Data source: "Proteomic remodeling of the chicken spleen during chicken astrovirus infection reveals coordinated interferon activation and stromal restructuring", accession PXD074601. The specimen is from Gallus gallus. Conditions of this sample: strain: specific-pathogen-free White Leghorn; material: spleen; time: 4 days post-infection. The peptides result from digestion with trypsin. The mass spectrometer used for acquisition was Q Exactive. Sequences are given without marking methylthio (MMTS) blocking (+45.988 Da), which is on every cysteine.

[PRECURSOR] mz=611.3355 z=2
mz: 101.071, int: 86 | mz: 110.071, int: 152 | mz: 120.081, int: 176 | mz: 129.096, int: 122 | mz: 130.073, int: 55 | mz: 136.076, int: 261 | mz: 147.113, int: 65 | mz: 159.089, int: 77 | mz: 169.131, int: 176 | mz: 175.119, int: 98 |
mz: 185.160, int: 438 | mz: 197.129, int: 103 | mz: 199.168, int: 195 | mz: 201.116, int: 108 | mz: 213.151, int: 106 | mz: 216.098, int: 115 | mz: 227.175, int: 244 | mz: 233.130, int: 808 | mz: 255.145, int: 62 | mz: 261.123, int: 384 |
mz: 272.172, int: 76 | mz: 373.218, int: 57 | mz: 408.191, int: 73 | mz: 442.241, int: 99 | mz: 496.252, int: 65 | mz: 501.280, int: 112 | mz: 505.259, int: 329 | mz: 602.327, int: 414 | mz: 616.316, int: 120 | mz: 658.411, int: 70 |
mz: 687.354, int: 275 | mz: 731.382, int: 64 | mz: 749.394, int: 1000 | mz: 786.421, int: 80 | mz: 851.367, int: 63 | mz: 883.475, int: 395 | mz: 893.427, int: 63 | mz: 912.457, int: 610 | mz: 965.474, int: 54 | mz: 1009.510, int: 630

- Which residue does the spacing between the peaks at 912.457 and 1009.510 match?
  The gap is 97.053, which matches proline (P), residue mass 97.053.

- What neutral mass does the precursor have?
  1220.656 Da, the result of (m/z minus 1.00728) times 2.

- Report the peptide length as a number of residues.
  10 residues.

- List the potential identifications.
    LVPYFTQTPR | 99%

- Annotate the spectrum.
  imm. Q	101.071
imm. F	120.081
imm. Y	136.076
y1	175.119
int. VP	197.129
int. PY-28	233.130
y2-17	255.145
int. PY	261.123
y2	272.172
y3	373.218
int. PYF	408.191
y8-18^2	496.252
y4	501.280
y8^2	505.259
y5	602.327
y6-18	731.382
y6	749.394
y7	912.457
y8	1009.510